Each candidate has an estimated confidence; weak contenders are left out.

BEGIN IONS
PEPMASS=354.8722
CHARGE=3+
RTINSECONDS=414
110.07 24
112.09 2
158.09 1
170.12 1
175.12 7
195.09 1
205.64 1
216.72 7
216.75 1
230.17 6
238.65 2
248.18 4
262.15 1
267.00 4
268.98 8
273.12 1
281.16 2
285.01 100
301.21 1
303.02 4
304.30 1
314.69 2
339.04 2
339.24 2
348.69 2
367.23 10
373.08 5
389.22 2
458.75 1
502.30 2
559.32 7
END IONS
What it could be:
1) (tmt)-HHGLVDR, 99%
Mods: a TMT 6/10/11-plex tag on the N-terminus
Matched intensity: 32%
Cleavages seen: 5 of 6
Protein match: CREB-regulated transcription coactivator 1 (Crtc1, Q157S1)
Residues: 97-103
Order not fixed by the main ion series: V5-D6
Annotation:
110.07,Imm-H
112.09,Imm-R-NH3
158.09,y1-NH3+
175.12,y1+
230.17,cleaved tag
273.12,y2-NH3+
281.16,b3++
339.24,a1+
348.69,y6++
367.23,b1+
389.22,y3+
502.30,y4+
559.32,y5+

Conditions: Sample: Rattus norvegicus. The sample: material: adenohypophysis; multiplexed conditions: negative control and GnRH (gonadorelin) treated. Digestion was done with trypsin. The mass spectrometer used was Q Exactive HF, with HCD as the fragmentation method.